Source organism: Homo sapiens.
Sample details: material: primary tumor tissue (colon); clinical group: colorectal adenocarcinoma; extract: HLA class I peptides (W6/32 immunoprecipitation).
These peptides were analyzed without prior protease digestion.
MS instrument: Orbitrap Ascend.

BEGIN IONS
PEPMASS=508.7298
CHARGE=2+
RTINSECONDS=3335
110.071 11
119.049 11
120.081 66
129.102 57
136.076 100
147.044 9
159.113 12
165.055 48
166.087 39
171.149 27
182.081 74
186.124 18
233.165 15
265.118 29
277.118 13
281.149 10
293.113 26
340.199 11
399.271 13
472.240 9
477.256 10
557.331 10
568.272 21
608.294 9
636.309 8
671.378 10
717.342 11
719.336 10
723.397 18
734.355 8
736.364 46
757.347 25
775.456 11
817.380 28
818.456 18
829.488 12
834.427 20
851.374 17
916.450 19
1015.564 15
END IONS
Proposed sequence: GKMGYANEF
Assignment confidence: very likely
Modifications: none
Chemical formula: C45H65N11O14S
Intensity explained: 28%
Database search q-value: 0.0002
Protein match: Polyhomeotic-like protein 3 (PHC3, Q8NDX5)
Position in protein: 789-797
Taxon: Homo sapiens
Residues whose order the peaks leave open: G1-K2, M3-A6, N7-E8
Peak identities: immonium Y 136.076, immonium F 120.081, y1 166.087, b2 186.124, b8 851.374, y2-H2O 277.118, b6 608.294